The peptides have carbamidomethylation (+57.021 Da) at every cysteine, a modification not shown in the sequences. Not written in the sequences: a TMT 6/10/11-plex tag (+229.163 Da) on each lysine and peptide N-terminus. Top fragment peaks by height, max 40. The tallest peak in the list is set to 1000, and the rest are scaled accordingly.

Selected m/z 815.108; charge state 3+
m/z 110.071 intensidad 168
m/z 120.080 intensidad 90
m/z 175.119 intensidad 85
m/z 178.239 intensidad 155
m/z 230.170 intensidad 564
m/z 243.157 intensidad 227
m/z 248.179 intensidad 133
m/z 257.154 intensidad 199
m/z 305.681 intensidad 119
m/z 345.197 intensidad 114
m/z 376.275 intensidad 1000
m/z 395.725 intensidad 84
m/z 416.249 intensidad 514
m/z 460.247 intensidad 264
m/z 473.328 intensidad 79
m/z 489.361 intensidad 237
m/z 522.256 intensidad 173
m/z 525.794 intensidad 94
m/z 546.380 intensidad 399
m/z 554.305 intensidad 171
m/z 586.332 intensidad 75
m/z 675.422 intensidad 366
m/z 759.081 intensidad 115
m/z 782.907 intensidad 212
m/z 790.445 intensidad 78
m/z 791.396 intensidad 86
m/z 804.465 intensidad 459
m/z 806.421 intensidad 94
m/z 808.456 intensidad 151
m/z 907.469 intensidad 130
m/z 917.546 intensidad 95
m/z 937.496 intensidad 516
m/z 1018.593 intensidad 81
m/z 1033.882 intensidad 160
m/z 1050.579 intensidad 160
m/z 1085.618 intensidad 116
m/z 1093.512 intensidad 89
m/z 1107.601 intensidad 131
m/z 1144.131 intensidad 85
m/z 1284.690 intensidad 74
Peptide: WPPPTELGSSGSTLEEGIK (confidence 99%)
Modifications: only the fixed ones
Calculated monoisotopic mass: 2442.3048 Da
Bond coverage: 12 of 18
Protein: LIM zinc-binding domain-containing protein (LIMA1, A0ABI8ABU0)
Order not shown by the fragments: P2-T5, S9-S12
Fragment assignments:
376.275 y1
230.170 tag ion
937.496 b6
416.249 b1
804.465 y5
546.380 y3
675.422 y4
489.361 y2
522.256 PPPTE internal
1050.579 b7
808.456 b5
1107.601 b8
917.546 y6
1018.593 y7
790.445 b5-H2O

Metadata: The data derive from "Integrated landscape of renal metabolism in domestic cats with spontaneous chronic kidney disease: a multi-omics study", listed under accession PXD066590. Sample: Felis catus. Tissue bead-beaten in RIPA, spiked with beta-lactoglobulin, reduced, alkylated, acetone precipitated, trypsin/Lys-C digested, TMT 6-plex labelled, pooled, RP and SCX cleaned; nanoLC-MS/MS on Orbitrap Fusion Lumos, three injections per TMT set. Recorded for this sample: material: kidney cortex. Cleavage enzyme: trypsin. Instrument for these spectra: Orbitrap Fusion Lumos.